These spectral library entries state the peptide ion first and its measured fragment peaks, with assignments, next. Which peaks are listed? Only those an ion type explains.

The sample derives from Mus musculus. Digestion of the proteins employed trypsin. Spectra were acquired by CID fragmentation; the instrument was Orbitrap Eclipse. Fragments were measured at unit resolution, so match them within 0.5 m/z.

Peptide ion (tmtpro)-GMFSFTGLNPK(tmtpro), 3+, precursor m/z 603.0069
#1 274.7,218 = y2++
#2 331.8,97 = y3++
#3 416.9,31 = y5++
#4 451.4,102 = y1+
#5 467.2,30 = y6++
#6 479.3,53 = b6-H2O++
#7 507.9,483 = b7-H2O++
#8 516.9,173 = b7++
#9 548.4,1000 = y2+
#10 549.5,53 = y2+ 13C
#11 564.4,52 = b8-H2O++
#12 573.4,451 = b8++
#13 621.7,336 = b9-H2O++
#14 630.4,152 = b9++
#15 662.5,174 = y3+
#16 678.8,44 = b10++
#17 727.5,42 = b4+
#18 874.5,87 = b5+
#19 975.5,89 = b6+
#20 1032.5,169 = b7+
#21 1033.4,30 = b7+ 13C
#22 1145.5,78 = b8+
#23 1259.7,58 = b9+
Match confidence: 99%

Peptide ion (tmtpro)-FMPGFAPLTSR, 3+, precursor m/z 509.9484
#1 262.1,22 = y2+
#2 287.2,448 = y5++
#3 322.8,125 = y6++
#4 363.2,65 = y3+
#5 396.3,38 = y7++
#6 442.9,730 = b5++
#7 473.4,343 = y9++
#8 476.3,47 = y4+
#9 478.3,1000 = b6++
#10 573.5,905 = y5+
#11 583.4,299 = b2+
#12 584.5,17 = b2+ 13C
#13 633.9,36 = b9++
#14 644.6,193 = y6+
#15 737.4,110 = b4+
#16 738.4,24 = b4+ 13C
#17 791.4,33 = y7+
#18 848.5,29 = y8+
#19 884.5,89 = b5+
#20 955.6,252 = b6+
#21 956.6,22 = b6+ 13C
Match confidence: 99%